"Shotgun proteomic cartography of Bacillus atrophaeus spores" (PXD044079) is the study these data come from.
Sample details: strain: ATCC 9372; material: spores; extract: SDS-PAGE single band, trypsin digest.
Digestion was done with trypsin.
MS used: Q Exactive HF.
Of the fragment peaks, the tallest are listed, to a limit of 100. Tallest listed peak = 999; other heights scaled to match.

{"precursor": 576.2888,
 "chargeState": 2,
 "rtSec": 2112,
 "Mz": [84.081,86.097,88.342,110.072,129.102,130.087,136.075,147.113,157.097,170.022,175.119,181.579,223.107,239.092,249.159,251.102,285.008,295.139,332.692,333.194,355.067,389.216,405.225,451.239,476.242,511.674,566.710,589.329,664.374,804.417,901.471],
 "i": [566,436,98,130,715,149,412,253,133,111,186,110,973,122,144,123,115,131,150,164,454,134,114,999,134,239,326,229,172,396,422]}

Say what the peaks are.
147.113: y1+; 389.216: y4+; 476.242: y5+; 589.329: y6+; 804.417: y8+; 901.471: y9+; 451.239: y9++; 251.102: b2+; 129.102: y1-H2O+; 130.087: y1-NH3+; 223.107: a2+; 84.081: immonium K-NH3; 86.097: immonium L/I; 136.075: immonium Y

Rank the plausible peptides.
SYPSQLSGGQK
Estimated probability: 99%

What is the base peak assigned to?
You are looking at y9++ at m/z 451.239, which corresponds to the last 9 residues (PSQLSGGQK), charge 2+.